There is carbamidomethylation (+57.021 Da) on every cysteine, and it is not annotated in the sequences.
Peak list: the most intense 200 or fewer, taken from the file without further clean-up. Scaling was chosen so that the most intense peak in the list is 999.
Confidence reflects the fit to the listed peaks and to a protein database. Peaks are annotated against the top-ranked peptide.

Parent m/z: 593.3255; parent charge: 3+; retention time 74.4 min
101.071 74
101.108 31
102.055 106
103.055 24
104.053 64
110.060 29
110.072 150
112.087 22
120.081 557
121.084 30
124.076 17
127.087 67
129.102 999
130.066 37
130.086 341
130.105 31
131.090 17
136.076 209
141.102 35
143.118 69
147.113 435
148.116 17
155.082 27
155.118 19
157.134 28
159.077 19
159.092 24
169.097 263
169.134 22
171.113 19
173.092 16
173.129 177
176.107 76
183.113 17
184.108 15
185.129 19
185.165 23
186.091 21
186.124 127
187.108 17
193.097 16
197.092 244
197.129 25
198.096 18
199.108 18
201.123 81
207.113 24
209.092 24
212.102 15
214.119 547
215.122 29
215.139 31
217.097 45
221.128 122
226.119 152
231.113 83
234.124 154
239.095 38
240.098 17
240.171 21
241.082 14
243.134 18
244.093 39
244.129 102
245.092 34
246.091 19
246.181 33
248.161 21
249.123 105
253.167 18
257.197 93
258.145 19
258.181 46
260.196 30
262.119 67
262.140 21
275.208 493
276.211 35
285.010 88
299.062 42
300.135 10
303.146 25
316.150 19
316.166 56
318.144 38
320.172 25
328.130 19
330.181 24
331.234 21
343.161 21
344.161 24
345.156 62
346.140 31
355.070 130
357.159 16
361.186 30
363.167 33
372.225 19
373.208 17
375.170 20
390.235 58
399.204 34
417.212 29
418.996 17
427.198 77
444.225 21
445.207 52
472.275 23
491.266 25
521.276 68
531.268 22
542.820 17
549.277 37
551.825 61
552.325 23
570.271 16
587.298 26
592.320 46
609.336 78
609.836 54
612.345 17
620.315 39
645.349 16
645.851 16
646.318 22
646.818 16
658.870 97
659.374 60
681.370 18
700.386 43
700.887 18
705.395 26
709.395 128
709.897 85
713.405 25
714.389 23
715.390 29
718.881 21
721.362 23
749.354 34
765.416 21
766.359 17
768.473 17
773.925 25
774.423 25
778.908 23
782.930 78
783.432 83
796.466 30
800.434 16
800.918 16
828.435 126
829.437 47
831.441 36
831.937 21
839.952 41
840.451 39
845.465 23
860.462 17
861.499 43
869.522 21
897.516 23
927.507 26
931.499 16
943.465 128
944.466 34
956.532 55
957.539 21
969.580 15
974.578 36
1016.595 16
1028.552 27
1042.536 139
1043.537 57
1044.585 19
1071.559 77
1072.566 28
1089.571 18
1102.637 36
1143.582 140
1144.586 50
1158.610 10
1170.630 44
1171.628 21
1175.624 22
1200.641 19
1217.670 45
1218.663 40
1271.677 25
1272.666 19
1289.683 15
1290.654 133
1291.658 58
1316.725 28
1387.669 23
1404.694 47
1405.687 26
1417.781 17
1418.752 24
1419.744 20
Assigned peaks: 101.071 imm Q, 101.108 imm K, 104.053 imm M, 112.087 imm R-17, 120.081 imm F, 121.084 imm F 13C, 129.102 y1-18, 130.086 y1-17, 130.105 y1-18 13C, 131.090 y1-17 13C, 147.113 y1, 148.116 y1 13C, 157.134 internal AI-28, 173.129 internal TV-28, 183.113 internal TV-18, 185.129 internal AI, 186.124 a2, 187.108 y3-17^2, 197.092 b2-17, 198.096 b2-17 13C, 201.123 internal TV, 214.119 b2, 215.122 b2 13C, 221.128 internal FT-28, 231.113 internal FT-18, 234.124 internal NF-28, 244.093 internal DQ, 244.129 internal DK, 249.123 internal FT, 257.197 y2-18, 258.181 y2-17, 262.119 internal NF, 275.208 y2, 276.211 y2 13C, 316.150 internal TVD, 316.166 internal AIM, 343.161 internal VDQ, 344.161 b3-17, 345.156 internal NFT-18, 361.186 b3, 363.167 internal NFT, 372.225 y3-18, 373.208 y3-17, 375.170 internal MDK, 390.235 y3, 444.225 b4-18, 445.207 b4-17, 521.276 y4, 542.820 y9-18^2, 551.825 y9^2, 552.325 y9^2 13C, 609.336 y10^2, 609.836 y10^2 13C, 658.870 y11^2, 659.374 y11^2 13C, 700.386 y12-18^2, 700.887 y12-18^2 13C, 705.395 y6, 709.395 y12^2, 709.897 y12^2 13C, 773.925 y13-18^2, 774.423 y13-18^2 13C, 782.930 y13^2, 783.432 y13^2 13C, 831.441 y14-17^2, 831.937 y14-17^2 13C, 839.952 y14^2, 840.451 y14^2 13C, 861.499 y7, 974.578 y8, 1102.637 y9, 1200.641 y10-17, 1217.670 y10, 1316.725 y11, 1417.781 y12
Assignment: VNFTVDQIRAIMDKK
Assignment confidence: 99%
Elemental formula: C78H132N22O23S
Monoisotopic mass: 1776.9556 Da
Precursor mass error: -0.5 ppm
Share of listed intensity explained: 59%
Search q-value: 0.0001
From protein: Elongation factor 2 (Eef2, P58252)
Position in protein: 2-16
Taxon: Mus musculus
Precursor neutral mass: 1776.955 Da

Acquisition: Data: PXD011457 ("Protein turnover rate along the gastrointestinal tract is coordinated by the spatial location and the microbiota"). Species of origin: Mus musculus. The sample: fraction: SAX fraction pH 3. The protease here was trypsin. Fragmentation used: HCD.